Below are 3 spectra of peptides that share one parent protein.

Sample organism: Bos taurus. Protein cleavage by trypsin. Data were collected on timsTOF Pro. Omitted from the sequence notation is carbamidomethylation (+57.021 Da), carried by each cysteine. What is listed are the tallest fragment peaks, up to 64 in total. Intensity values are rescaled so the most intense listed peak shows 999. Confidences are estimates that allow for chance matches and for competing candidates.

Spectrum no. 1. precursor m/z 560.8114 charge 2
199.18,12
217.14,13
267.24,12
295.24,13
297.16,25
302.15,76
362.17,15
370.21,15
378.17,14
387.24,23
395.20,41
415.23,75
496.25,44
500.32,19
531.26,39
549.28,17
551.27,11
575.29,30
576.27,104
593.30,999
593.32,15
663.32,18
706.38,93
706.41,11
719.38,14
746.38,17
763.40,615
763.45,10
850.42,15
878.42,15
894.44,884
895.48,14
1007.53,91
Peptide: LLMGLPTYGR (confident, 99%)
Labelled peaks:
ion	m/z
y(5)	593.30
y(8)	894.44
y(7)	763.40
y(5)-NH3	576.27
y(6)	706.38
y(9)	1007.53
int(LMG)	302.15
b(4)	415.23
y(4)	496.25
y(3)	395.20
y(5)-H2O	575.29
y(5)++	297.16
a(4)	387.24
y(7)-NH3	746.38
int(PTY)	362.17
y(3)-NH3	378.17

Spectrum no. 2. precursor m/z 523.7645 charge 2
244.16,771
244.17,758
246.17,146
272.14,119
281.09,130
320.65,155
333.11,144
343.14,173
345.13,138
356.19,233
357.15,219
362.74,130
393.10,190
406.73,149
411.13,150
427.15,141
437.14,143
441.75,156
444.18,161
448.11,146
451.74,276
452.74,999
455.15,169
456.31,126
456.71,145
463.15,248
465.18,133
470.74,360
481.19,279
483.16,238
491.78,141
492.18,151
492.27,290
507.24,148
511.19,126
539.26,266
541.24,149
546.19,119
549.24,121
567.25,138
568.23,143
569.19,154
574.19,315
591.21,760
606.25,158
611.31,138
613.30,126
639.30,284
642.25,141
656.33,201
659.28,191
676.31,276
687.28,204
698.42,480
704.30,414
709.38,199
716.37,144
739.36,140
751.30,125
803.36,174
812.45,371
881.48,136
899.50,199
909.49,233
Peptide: M[Oxidation]SNNQIVPK (confident, 99%)
Labelled peaks:
ion	m/z
b(5)	591.21
y(2)	244.17
y(6)	698.42
b(6)	704.30
y(7)	812.45
b(5)-NH3	574.19
a(6)	676.31
int(NQI)	356.19
b(6)-NH3	687.28
y(8)	899.50
b(7)	803.36
int(SNNQ)	444.18
y(7)++	406.73
y(8)-H2O	881.48
y(4)	456.31

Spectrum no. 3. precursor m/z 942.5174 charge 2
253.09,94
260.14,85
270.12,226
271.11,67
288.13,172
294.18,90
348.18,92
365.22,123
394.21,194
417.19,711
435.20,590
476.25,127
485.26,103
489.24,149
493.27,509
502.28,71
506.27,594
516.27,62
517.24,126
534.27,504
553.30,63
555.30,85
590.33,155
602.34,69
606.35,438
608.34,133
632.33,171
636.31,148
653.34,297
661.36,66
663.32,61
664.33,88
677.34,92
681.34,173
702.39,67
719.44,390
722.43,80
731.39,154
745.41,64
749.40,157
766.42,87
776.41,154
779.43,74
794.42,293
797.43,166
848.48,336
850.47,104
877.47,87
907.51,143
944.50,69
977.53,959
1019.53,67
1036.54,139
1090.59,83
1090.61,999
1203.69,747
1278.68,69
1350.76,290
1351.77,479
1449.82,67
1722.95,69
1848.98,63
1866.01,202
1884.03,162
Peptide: WTFVFLLEELLQAFK (confident, 99%)
Labelled peaks:
ion	m/z
y(9)	1090.61
y(8)	977.53
y(10)	1203.69
b(3)-H2O	417.19
a(4)	506.27
b(3)	435.20
y(4)	493.27
b(4)	534.27
y(11) isotope	1351.77
y(5)	606.35
y(6)	719.44
y(7)	848.48
a(5)	653.34
b(6)	794.42
y(11)	1350.76
b(2)-H2O	270.12
int(FVF)	394.21
b(5)	681.34
b(2)	288.13
p	1884.03
b(6)-H2O	776.41
b(7)	907.51
b(8)	1036.54
y(4)-NH3	476.25
y(3)	365.22
int(LLEE)	485.26
y(2)	294.18
a(6)	766.42
a(2)	260.14
b(10)	1278.68
y(12)	1449.82
b(4)-H2O	516.27
b(5)-H2O	663.32

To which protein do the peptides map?
Oviduct-specific glycoprotein (OVGP1, Q28042).

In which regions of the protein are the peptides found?
MSNNQIVPK (58-66), WTFVFLLEELLQAFK (151-165), LLMGLPTYGR (253-262).

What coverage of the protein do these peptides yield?
34 of 537 residues, which is 6%.